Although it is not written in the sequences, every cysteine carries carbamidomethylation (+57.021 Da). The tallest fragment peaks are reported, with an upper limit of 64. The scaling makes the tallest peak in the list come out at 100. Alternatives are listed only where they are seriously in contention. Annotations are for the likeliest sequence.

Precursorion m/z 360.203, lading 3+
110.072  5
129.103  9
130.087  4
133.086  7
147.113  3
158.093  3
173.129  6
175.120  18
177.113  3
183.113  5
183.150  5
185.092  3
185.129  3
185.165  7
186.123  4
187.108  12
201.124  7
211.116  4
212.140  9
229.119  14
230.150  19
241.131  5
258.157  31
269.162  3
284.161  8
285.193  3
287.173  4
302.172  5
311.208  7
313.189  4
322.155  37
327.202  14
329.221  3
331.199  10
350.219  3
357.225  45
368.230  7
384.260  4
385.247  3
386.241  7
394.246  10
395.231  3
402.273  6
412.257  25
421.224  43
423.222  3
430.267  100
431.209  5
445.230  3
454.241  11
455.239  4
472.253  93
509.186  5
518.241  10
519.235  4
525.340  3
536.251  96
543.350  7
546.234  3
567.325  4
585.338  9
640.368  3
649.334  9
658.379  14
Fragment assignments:
158.093 → y1-NH3+
173.129 → int. TV-CO
175.120 → y1+
183.113 → int. TV-H2O
201.124 → int. TV
211.116 → y3++
212.140 → b2-H2O+
229.119 → int. LD
230.150 → b2+
258.157 → y2-CH4SO+
284.161 → int. TTV-H2O
302.172 → int. TTV
313.189 → b3-H2O+
322.155 → y2+
331.199 → b3+
357.225 → y3-CH4SO+
402.273 → a4+
412.257 → b4-H2O+
421.224 → y3+
430.267 → b4+
472.253 → y4-CH4SO+
518.241 → y4-H2O+
525.340 → b5-H2O+
536.251 → y4+
543.350 → b5+
585.338 → y5-CH4SO+
640.368 → b6-H2O+
649.334 → y5+
658.379 → b6+
Top candidate: KTTVLDVM[Oxidation]R
Confidence: 99%
Chemical formula: C45H83N13O15S
Monoisotopic mass: 1077.5852 Da
Bonds covered: 7 of 8
Neutral mass: 1077.587 Da
Order not fixed by the main ion series: K1-T2

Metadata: Sample organism: Homo sapiens. The digest was prepared with trypsin. Fragmented using HCD.